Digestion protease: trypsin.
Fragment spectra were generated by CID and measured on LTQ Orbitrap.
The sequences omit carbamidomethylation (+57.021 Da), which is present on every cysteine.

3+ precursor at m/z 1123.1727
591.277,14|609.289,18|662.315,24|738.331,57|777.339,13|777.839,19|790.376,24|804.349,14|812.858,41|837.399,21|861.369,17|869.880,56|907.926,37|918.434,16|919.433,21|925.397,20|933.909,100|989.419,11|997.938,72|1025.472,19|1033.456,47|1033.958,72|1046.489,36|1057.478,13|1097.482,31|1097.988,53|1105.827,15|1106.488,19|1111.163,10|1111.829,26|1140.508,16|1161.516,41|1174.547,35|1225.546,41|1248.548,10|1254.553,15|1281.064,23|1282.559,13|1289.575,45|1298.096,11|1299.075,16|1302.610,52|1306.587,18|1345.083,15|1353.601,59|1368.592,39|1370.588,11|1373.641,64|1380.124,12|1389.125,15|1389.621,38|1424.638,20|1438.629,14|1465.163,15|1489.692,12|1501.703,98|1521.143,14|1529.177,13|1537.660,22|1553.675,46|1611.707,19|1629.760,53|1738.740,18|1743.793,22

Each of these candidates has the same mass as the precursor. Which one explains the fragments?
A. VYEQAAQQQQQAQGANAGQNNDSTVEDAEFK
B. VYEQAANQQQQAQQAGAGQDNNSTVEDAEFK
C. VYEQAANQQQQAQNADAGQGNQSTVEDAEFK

Answer: A

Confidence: 0.99
Peak assignments: 609.289 [y_5]; 738.331 [y_6 +E]; 837.399 [y_7 +V]; 1025.472 [y_9 +ST]; 1140.508 [y_10 +D]; 1254.553 [y_11 +N]; 1368.592 [y_12 +N]; 1553.675 [y_14 +GQ]; 777.339 [y_14^2]; 812.858 [y_15^2 +A]; 1738.740 [y_16 +N]; 869.880 [y_16^2]; 933.909 [y_18^2 +GA]; 997.938 [y_19^2 +Q]; 1033.456 [y_20^2 +A]; 1097.482 [y_21^2 +Q]; 1161.516 [y_22^2 +Q]; 1225.546 [y_23^2 +Q]; 1289.575 [y_24^2 +Q]; 1353.601 [y_25^2 +Q]; 1389.125 [y_26^2 +A]; 1424.638 [y_27^2 +A]; 591.277 [b_5]; 662.315 [b_6 +A]; 790.376 [b_7 +Q]; 918.434 [b_8 +Q]; 1046.489 [b_9 +Q]; 1174.547 [b_10 +Q]; 1302.610 [b_11 +Q]; 1373.641 [b_12 +A]; 1501.703 [b_13 +Q]; 1629.760 [b_15 +GA]; 1743.793 [b_16 +N]; 804.349 [y_15-NH3^2]; 861.369 [y_16-NH3^2]; 925.397 [y_18-NH3^2]; 989.419 [y_19-NH3^2]; 1281.064 [y_24-NH3^2]; 1345.083 [y_25-NH3^2]; 1380.124 [y_26-H2O^2]; 777.839 [y_14^2 isotope]; 1033.958 [y_20^2 isotope]; 1097.988 [y_21^2 isotope]; 1389.621 [y_26^2 isotope]